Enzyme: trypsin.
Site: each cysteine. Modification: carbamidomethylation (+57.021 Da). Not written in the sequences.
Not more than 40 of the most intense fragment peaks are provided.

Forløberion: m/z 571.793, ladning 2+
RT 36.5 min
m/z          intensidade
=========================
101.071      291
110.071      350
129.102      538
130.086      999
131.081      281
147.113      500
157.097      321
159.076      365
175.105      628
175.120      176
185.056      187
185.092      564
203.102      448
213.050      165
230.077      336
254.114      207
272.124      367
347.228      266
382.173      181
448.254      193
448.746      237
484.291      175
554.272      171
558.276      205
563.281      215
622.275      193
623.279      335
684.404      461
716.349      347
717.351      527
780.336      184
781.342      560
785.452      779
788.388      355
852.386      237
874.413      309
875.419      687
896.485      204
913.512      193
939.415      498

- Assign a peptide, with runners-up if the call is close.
  DNQTLSHSLK
Estimated probability: 99%

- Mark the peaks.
  y1-NH3	130.086
y7	785.452
y1-H2O	129.102
y1	147.113
y6	684.404
imm. H	110.071
b2	230.077
imm. Q	101.071
y3	347.228
y8-NH3 2+	448.746
precursor-NH3 2+	563.281
y8-NH3	896.485
y8-H2O 2+	448.254
y8	913.512
y4	484.291
b2-NH3	213.050

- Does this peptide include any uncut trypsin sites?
  The peptide contains none.

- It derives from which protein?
  Vesicle transport protein USE1 (Use1, Q9CQ56), residues 208 to 217.

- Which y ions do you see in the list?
  y1, y3, y4, y6, y7 and y8.

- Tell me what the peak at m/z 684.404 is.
  For m/z 684.404, the assignment is y6: the last 6 residues (LSHSLK), charge 1+.